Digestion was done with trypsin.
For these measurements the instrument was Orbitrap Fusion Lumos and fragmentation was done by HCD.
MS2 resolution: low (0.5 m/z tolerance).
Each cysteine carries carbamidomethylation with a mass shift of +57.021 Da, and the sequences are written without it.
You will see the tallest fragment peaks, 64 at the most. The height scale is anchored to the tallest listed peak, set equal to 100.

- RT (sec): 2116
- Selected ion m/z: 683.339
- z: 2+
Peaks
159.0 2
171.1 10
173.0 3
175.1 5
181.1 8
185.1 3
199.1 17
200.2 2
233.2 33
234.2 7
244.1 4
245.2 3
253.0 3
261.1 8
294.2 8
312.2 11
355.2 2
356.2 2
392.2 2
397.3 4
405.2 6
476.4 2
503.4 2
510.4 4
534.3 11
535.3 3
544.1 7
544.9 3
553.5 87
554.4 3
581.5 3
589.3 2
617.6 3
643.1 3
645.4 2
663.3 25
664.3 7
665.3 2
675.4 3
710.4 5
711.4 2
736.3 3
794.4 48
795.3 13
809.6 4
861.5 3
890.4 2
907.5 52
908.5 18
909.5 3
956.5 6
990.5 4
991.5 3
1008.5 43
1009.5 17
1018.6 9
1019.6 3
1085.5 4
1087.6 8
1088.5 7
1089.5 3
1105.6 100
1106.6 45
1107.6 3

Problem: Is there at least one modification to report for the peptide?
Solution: No, nothing to report.

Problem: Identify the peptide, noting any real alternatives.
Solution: FIPTLMEETER
Certainty: firm

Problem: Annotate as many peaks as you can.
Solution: [(175.1, "y1"), (233.2, "a2"), (261.1, "b2"), (405.2, "y3"), (534.3, "y4"), (535.3, "y4 isotope"), (553.5, "y9^2"), (663.3, "y5"), (664.3, "y5 isotope"), (794.4, "y6"), (795.3, "y6 isotope"), (890.4, "y7-NH3"), (907.5, "y7"), (908.5, "y7 isotope"), (990.5, "y8-H2O"), (1008.5, "y8"), (1009.5, "y8 isotope"), (1087.6, "y9-H2O"), (1105.6, "y9"), (1106.6, "y9 isotope")]

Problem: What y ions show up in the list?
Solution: y1, y3, y4, y5, y6, y7, y8 and y9.